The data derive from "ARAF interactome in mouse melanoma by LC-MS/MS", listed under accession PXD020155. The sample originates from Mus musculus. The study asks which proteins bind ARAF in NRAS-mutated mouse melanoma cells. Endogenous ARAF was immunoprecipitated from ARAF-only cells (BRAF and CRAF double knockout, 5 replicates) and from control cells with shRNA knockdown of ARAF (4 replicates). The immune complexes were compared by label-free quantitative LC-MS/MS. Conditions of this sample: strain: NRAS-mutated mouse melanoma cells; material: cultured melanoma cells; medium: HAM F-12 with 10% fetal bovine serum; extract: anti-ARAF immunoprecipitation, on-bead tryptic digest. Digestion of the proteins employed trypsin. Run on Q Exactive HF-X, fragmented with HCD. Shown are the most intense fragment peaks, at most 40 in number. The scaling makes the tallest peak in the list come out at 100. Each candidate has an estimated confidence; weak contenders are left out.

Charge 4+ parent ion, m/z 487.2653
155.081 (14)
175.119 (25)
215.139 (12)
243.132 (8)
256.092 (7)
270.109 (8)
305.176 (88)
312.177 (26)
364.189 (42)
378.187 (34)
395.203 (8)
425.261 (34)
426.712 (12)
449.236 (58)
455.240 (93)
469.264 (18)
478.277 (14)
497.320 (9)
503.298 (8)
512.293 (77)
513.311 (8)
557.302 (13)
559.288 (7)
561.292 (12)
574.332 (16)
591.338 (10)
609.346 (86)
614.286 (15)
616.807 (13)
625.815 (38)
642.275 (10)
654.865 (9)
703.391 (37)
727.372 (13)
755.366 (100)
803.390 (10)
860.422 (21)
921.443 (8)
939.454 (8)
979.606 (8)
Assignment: ASDPGLPAEEPKEKPPRK
Certainty: 60%
Measured neutral mass: 1945.032 Da
Marked peaks:
256.092	b3-H2O
469.264	y12^3+
497.320	y4
654.865	y11^2+
703.391	y12^2+
979.606	y8